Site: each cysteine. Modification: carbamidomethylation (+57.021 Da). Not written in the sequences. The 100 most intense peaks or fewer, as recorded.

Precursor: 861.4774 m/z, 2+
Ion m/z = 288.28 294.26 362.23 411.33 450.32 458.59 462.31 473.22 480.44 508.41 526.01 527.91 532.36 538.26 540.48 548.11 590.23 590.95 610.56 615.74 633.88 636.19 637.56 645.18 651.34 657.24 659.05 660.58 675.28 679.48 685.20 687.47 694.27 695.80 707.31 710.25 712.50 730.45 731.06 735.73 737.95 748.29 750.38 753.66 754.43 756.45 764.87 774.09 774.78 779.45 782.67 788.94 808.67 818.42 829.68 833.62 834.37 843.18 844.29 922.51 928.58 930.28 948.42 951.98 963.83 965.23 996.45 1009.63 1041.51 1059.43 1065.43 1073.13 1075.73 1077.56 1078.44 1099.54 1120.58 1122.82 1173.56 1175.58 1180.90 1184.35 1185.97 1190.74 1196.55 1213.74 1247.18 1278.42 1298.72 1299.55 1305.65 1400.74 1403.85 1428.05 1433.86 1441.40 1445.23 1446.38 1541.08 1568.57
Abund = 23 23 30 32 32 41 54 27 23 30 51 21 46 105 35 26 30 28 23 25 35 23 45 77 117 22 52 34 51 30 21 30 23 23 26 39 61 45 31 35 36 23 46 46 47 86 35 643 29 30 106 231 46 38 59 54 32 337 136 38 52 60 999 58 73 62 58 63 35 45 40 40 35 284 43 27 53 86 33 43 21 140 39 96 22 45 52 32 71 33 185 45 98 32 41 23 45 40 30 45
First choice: AVFVDLEPTVIDEIR[Label:13C(6)]
How sure: high
Mass error: +3.5 ppm | Bonds covered: 8 of 14 | Protein match: Tubulin alpha-4A chain (Tuba4a, P68368) | Protein's organism: Mus musculus
Fragment matches: 948.42 (y8), 774.09 (b7), 1077.56 (y9), 1305.65 (y11), 1184.35 (b11), 651.34 (y5), 538.26 (y4), 1190.74 (y10), 756.45 (b7-H2O), 645.18 (b6), 532.36 (b5), 750.38 (y6), 1078.44 (y9 isotope), 1173.56 (y10-NH3), 294.26 (y2)

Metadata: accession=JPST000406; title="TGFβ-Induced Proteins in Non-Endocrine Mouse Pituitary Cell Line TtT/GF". Sample origin: Mus musculus. Sample conditions: strain: TtT/GF; material: cultured cells; silac mix: vehicle (light) and SB431542 TGFβ receptor I inhibitor (heavy); fraction: fraction 1. Digest: trypsin. Data acquired on LTQ Orbitrap. Fragment masses are of low resolution, good to about 0.5 m/z.